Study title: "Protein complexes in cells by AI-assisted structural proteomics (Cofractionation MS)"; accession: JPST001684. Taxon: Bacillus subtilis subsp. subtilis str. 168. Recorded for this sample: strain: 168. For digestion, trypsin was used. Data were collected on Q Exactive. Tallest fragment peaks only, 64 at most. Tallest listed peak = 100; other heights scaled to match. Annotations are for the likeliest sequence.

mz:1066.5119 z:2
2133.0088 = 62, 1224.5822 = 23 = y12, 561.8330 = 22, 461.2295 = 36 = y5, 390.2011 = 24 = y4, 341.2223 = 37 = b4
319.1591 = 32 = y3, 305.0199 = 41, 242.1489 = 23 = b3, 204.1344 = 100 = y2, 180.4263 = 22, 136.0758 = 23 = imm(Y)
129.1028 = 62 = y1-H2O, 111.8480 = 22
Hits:
* AIGVEATHEGSVLDYEAADGK (strong)
Formula: C91H142N24O35
Theoretical neutral mass: 2131.0069 Da
Intensity explained: 68%
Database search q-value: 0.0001
Protein match: Choline dehydrogenase (gbsB, P71017)
Protein positions: 116-136